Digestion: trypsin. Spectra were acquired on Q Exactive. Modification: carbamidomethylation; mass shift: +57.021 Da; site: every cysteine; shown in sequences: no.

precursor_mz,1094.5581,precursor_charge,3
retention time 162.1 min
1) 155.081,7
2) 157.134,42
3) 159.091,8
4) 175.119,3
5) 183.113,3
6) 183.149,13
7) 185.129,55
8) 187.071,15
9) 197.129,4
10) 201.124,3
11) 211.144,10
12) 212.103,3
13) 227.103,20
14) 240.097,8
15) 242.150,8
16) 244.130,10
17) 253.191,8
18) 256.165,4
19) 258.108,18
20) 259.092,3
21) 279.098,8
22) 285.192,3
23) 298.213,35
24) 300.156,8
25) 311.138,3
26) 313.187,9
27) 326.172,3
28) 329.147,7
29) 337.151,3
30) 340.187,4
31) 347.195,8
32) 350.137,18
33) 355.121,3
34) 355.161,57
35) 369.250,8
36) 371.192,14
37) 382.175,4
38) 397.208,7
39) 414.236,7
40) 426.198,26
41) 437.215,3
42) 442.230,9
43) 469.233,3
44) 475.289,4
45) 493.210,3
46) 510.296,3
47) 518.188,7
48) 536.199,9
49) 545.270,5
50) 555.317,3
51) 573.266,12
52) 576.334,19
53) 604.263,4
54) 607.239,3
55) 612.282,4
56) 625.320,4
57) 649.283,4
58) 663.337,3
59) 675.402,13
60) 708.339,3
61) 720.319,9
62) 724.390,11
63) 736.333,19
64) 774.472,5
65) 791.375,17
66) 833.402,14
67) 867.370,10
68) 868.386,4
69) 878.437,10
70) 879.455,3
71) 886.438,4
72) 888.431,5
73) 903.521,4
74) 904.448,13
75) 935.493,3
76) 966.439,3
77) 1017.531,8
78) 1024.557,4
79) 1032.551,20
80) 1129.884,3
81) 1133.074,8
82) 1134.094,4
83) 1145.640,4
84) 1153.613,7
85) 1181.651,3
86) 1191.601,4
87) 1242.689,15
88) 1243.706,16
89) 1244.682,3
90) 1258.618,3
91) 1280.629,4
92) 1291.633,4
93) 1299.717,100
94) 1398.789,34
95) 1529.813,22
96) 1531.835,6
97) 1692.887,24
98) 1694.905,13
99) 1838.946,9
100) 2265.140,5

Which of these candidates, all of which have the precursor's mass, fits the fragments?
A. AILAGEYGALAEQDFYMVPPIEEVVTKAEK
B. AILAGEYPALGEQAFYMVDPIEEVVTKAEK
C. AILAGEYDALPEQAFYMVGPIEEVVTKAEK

Choice C (AILAGEYDALPEQAFYMVGPIEEVVTKAEK). b and y ion matches: 13 for A, 13 for B and 22 for C.

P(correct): 99%
Peaks accounted for: 155.081: internal GP, 157.134: a2, 183.113: internal VT-18, 183.149: internal LP-28, 185.129: b2, 187.071: internal GE, 201.124: internal VT, 211.144: internal LP, 227.103: internal PE, 240.097: internal EQ-18, 242.150: internal LAG, 258.108: internal EQ, 259.092: internal EE, 279.098: internal YD, 298.213: b3, 300.156: internal DAL, 311.138: internal FY, 329.147: internal EQA, 337.151: internal PEQ-18, 340.187: internal LPE, 347.195: y3, 350.137: internal GEY, 355.161: internal PEQ, 369.250: b4, 371.192: internal LAGE, 382.175: internal AFY, 397.208: internal DALP, 426.198: internal PEQA, 469.233: internal PIEE, 475.289: y4, 555.317: b6, 573.266: internal PEQAF, 576.334: y5, 675.402: y6, 736.333: internal PEQAFY, 774.472: y7, 833.402: b8, 886.438: b9-18, 903.521: y8, 904.448: b9, 1017.531: b10, 1032.551: y9, 1133.074: y20(2+), 1145.640: y10, 1242.689: y11, 1299.717: y12, 1398.789: y13, 1529.813: y14, 1692.887: y15, 2265.140: y20